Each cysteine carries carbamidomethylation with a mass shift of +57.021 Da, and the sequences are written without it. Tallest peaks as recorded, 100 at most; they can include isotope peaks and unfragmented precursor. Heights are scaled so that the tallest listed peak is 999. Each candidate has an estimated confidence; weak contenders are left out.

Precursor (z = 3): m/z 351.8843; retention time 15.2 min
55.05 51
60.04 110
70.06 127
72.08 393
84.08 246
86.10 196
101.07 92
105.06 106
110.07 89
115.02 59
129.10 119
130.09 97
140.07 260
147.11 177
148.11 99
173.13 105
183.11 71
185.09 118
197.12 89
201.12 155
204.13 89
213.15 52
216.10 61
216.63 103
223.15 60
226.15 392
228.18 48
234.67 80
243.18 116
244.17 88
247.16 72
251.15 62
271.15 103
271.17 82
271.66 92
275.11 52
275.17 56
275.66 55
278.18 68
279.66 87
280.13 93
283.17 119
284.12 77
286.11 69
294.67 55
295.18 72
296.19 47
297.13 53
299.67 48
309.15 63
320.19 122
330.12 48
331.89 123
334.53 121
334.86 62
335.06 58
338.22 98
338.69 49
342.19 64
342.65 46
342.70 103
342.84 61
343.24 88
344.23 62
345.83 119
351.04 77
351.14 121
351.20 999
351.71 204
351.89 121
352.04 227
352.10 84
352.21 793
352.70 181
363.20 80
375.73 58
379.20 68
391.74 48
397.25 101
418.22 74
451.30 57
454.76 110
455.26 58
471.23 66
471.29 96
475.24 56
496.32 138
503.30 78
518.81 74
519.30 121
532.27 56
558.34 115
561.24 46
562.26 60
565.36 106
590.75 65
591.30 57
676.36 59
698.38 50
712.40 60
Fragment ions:
m/z 70.06: Imm-P
m/z 72.08: Imm-V
m/z 84.08: Imm-K-NH3
m/z 101.07: Imm-Q
m/z 129.10: y1-H2O
m/z 130.09: y1-NH3
m/z 147.11: y1
m/z 226.15: y2-H2O
m/z 244.17: y2
m/z 251.15: b2-H2O
m/z 271.15: y5-NH3 2+
m/z 279.66: y5 2+
m/z 283.17: b5-H2O 2+
m/z 320.19: y6-H2O 2+
m/z 343.24: y3
m/z 397.25: b3
m/z 471.29: y4
m/z 496.32: b4
m/z 565.36: b5-H2O
What it could be:
1) K(carb)PKVSQVPK	0.80
2) KPK(carb)VSQVPK	0.10
The site of the modification is ambiguous.

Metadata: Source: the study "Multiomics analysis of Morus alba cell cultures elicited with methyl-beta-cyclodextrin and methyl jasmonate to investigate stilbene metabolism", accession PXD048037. The biological material was derived from Morus alba. Sample details: material: suspension culture cells; extract: total protein, phenol extraction, tryptic digest. The digesting enzyme was trypsin. Fragmentation by CID; spectra measured on 6550 iFunnel Q-TOF LC/MS.